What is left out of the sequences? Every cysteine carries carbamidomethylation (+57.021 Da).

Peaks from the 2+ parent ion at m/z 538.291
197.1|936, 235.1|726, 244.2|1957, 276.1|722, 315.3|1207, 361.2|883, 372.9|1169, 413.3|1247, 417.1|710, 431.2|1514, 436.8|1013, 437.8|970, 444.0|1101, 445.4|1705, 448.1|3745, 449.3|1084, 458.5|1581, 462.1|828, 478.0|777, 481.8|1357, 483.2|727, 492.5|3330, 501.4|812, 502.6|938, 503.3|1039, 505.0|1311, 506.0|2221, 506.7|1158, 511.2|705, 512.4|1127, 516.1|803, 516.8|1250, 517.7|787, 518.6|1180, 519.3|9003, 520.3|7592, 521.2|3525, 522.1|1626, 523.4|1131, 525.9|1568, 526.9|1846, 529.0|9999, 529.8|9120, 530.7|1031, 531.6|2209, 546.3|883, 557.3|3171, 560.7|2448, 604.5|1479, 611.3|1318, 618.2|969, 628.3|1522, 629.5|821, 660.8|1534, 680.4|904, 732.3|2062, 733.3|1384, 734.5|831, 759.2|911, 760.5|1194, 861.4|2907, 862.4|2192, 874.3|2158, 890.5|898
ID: LTENVASSVR
Assignment confidence: very strong, 99%
Monoisotopic mass: 1074.5669 Da; Cleavages seen: 7 of 9; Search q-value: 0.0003; Organism: Ceratopteris richardii; Residues whose order the peaks leave open: S8-R10
Marked peaks: 197.1 -> b2-H2O, 361.2 -> y3, 431.2 -> y4-NH3 or y8²⁺, 448.1 -> y4, 449.3 -> y4 isotope, 481.8 -> y9²⁺, 519.3 -> y5, 529.0 -> precursor-H2O²⁺, 557.3 -> b5, 611.3 -> b6-NH3, 618.2 -> y6, 628.3 -> b6, 629.5 -> b6 isotope, 732.3 -> y7, 861.4 -> y8

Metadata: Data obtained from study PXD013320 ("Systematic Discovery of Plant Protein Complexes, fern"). Species of origin: Ceratopteris richardii. Experimental condition: run type: fraction series; material: frond extract; extract: native extract, size exclusion chromatography. Digested with trypsin. Data acquired on Orbitrap Fusion. Low-resolution MS/MS; allow 0.5 m/z on fragment masses.